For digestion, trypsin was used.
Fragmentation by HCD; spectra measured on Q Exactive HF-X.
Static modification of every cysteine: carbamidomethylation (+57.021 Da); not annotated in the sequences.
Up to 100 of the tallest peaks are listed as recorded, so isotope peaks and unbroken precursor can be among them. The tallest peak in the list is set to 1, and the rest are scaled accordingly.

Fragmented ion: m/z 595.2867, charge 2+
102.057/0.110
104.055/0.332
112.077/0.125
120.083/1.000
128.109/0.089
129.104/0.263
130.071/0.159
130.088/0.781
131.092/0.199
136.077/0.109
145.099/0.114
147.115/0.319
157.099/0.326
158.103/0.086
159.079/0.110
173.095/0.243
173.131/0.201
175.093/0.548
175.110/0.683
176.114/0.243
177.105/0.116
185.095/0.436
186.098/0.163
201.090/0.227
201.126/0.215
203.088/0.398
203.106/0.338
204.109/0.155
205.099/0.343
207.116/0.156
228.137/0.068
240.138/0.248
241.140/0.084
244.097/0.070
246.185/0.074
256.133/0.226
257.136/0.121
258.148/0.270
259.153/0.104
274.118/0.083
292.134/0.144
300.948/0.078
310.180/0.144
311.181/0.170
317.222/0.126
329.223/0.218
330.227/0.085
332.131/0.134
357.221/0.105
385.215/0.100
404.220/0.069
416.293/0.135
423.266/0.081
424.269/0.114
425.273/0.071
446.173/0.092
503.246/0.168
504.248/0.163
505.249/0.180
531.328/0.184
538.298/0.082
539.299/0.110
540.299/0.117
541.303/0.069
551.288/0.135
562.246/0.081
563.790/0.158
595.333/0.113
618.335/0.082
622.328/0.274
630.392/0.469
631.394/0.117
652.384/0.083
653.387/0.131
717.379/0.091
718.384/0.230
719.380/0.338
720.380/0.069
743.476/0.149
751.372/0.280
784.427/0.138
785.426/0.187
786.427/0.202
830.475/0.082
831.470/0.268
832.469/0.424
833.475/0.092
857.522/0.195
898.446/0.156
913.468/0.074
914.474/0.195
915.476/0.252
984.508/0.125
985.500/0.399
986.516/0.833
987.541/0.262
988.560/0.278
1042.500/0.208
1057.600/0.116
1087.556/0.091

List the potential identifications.
* FGSFEAFQEK [0.99]

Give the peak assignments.
imm(E) at 102.057, imm(F) at 120.083, y1-H2O at 129.104, y1-NH3 at 130.088, y1-NH3 iso1 at 131.092, y1 at 147.115, a2 at 177.105, b2 at 205.099, y2-H2O at 258.148, y2-H2O iso1 at 259.153, b3 at 292.134, y3 at 404.220, y4 at 551.288, y5 at 622.328, y6 at 751.372, y7 at 898.446, y9 at 1042.500

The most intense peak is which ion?
m/z 120.083 is imm(F): the immonium ion of phenylalanine.

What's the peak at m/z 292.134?
At m/z 292.134: b3, corresponding to the first 3 residues (FGS), charge 1+.

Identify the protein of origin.
Superoxide dismutase (CNY62_09125, A0A291KH79, Brochothrix thermosphacta), residues 110 to 119; the same sequence is also encoded elsewhere (other genes: 1).